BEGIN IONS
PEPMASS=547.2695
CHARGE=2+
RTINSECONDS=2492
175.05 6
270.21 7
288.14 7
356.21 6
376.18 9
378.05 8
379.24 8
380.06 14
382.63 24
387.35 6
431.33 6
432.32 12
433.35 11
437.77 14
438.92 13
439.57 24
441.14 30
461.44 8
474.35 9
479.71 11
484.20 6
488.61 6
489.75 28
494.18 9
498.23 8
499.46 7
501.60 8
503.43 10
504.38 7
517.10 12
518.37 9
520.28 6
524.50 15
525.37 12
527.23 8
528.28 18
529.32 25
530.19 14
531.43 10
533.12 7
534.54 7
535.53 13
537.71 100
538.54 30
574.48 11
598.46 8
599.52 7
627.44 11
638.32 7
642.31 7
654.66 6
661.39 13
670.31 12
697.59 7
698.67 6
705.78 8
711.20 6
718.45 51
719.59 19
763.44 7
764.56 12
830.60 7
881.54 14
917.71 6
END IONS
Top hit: DPYGSGWIAK - 99%
Modifications: none
Formula: C51H72N12O15
Theoretical neutral mass: 1092.5240 Da
Error: +0.4 ppm
Bond coverage: 6 of 9
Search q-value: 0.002
Protein match: Glycine cleavage system H protein (gcvH, A0A1E7YWM3)
Protein's organism: Acidithiobacillus caldus
Neutral mass: 1092.524 Da
Order taken from the database: G6-W7, I8-K10
Ion assignments:
mz,ion
376.18,b3
489.75,y9^2
520.28,b5
574.48,y5
661.39,y6
718.45,y7
719.59,y7 isotope
763.44,b7
881.54,y8

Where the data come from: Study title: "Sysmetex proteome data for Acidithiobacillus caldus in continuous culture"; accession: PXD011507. The sample originates from Acidithiobacillus caldus. Sample details: strain: DSM 8584; genome: GCF_000175575.2; setting: axenic continuous culture, 38 °C; medium: Mackintosh basal salt medium with 5 mM potassium tetrathionate, pH 2.0. Proteolytic enzyme: trypsin. Precursors were fragmented using CID; instrument: LTQ Orbitrap Elite. MS2 resolution: low (0.5 m/z tolerance).